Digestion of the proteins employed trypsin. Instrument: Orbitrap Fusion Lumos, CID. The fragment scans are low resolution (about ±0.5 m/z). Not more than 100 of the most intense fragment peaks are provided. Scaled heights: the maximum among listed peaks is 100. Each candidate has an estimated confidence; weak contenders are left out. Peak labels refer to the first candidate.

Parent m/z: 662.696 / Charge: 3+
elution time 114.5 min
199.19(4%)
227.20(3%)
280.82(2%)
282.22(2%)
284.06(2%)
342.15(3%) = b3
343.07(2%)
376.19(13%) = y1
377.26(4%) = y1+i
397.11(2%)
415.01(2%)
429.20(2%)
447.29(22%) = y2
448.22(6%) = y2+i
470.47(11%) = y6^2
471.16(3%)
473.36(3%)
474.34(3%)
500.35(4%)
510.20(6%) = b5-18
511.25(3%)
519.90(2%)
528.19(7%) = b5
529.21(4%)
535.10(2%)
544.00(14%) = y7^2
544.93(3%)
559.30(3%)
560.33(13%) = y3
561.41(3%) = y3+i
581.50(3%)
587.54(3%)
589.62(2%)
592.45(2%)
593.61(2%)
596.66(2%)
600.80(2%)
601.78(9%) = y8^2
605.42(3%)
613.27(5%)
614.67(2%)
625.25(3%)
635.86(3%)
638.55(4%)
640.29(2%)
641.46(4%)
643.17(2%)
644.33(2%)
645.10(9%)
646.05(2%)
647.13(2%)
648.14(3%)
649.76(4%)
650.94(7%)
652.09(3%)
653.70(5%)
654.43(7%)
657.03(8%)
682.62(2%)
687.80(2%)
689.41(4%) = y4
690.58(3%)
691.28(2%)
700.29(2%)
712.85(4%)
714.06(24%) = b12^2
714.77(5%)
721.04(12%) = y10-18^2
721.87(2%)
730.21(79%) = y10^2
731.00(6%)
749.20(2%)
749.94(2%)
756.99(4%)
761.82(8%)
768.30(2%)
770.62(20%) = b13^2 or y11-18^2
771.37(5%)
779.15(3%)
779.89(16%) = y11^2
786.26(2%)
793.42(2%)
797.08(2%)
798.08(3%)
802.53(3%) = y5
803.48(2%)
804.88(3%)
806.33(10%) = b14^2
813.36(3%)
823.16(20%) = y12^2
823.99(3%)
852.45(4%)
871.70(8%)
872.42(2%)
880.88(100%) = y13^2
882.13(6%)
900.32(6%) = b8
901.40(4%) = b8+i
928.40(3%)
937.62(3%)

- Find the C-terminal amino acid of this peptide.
  K, that is, lysine.

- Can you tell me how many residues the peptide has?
  Number of residues: 15.

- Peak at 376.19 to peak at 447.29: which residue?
  The spacing of 71.10 matches alanine (A), whose residue mass is 71.04.

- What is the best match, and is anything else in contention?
  - LLDSVEQDFHLEIAK(+229.16) 99%

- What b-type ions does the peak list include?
  b3, b5, b8, b12 and b14.

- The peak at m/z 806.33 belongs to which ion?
  The peak at m/z 806.33 belongs to b14^2, i.e. the first 14 residues (LLDSVEQDFHLEIA), charge 2+.

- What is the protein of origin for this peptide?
  Twinfilin-2 (TWF2, Q6IBS0), residues 279 to 293.